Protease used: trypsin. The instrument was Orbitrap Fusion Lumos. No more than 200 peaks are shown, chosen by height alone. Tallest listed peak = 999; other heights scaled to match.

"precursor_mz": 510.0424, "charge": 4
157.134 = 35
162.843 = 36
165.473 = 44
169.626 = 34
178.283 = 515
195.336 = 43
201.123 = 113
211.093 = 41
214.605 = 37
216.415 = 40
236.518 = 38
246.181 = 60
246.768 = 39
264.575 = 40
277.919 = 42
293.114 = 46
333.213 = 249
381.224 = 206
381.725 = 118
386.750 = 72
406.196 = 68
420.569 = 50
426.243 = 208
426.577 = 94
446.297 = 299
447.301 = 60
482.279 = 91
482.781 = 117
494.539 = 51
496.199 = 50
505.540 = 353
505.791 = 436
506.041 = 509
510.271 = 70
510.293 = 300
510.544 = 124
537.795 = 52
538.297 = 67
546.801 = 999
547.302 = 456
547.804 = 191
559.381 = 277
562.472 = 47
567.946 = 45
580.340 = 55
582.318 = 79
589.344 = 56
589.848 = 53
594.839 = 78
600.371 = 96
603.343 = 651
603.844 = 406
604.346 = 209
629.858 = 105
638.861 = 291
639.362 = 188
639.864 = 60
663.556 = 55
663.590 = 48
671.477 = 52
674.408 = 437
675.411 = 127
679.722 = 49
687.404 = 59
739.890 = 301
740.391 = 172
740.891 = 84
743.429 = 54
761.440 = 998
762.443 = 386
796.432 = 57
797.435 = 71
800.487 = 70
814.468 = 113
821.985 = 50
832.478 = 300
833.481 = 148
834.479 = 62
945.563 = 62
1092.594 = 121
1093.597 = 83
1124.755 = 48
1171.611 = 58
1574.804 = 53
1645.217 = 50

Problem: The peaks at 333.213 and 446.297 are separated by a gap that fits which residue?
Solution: Between the peaks lies a gap of 113.084, matching leucine or isoleucine (L/I), for which the residue mass is 113.084.

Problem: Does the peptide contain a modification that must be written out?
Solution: No, nothing to report.

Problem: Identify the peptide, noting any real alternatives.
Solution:
* KKTELSIYELASDILSVK	confident

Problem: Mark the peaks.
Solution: y2 = 246.181, y3 = 333.213, y4 = 446.297, y5 = 559.381, y6 = 674.408, y7 = 761.440, y7^2 = 381.224, y8 = 832.478, y9 = 945.563, b5 = 600.371, b6 = 687.404, b7 = 800.487, b8^2 = 482.279, b9 = 1092.594, b9^2 = 546.801, b10^2 = 603.343, b11^2 = 638.861, b11^3 = 426.243, b13^2 = 739.890, b14^2 = 796.432, y7-H2O = 743.429, y8-H2O = 814.468, b9-H2O^2 = 537.795, b11-H2O^2 = 629.858, p-H2O^4 = 505.540, p-NH3^4 = 505.791, p^3 = 679.722, internal-LS = 201.123, internal-YE = 293.114, internal-IYE = 406.196, y7^2 13C = 381.725, b11^3 13C = 426.577, y4 13C = 447.301, p-NH3^4 13C = 506.041, b9-H2O^2 13C = 538.297, b9^2 13C = 547.302, b9^2 13C2 = 547.804, b10^2 13C = 603.844, b10^2 13C2 = 604.346, b11^2 13C = 639.362, b11^2 13C2 = 639.864, y6 13C = 675.411, b13^2 13C = 740.391, b13^2 13C2 = 740.891, y7 13C = 762.443, y8 13C = 833.481, y8 13C2 = 834.479, b9 13C = 1093.597